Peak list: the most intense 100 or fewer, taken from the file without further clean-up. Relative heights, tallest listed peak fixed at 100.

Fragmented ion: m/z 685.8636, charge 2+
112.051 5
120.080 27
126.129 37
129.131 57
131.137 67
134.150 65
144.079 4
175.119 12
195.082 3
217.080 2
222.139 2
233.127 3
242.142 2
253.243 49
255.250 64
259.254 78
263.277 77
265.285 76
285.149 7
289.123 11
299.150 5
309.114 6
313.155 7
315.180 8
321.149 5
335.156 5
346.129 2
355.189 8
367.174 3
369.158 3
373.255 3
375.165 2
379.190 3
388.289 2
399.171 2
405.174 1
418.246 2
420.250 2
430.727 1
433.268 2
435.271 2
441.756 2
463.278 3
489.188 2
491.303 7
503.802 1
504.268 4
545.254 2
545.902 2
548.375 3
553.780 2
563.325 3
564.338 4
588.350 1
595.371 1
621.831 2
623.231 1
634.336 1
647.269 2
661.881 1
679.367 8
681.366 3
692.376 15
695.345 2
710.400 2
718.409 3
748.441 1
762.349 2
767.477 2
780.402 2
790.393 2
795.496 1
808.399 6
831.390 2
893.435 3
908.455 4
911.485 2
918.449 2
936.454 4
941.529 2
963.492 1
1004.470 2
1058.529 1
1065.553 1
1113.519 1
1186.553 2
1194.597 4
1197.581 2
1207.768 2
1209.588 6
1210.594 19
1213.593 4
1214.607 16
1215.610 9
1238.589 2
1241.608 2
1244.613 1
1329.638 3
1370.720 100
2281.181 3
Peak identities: 175.119 y1 | 435.271 y3 | 563.325 y4 | 692.376 y5 | 908.455 y7 | 463.278 b2 | 564.338 b3 | 679.367 b4 | 808.399 b5 | 936.454 b6 | 418.246 y3-NH3 | 790.393 b5-H2O | 918.449 b6-H2O | 780.402 a5 | 1370.720 precursor | 120.080 imm(F) | 126.129 tag reporter | 129.131 tag reporter | 131.137 tag reporter | 134.150 tag reporter
Likeliest peptide: [+304.2071]-SATDEQLFR - more likely than not
Measured neutral mass: 1369.713 Da

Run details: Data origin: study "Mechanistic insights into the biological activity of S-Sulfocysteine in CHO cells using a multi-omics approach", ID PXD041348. The sample material stems from Cricetulus griseus. The sample: run type: fraction series; strain: CHO-K1 GS; material: cells; extract: tryptic peptides, high pH reversed-phase fraction; fraction: fraction 1. Cleavage enzyme: trypsin. MS instrument: timsTOF Pro.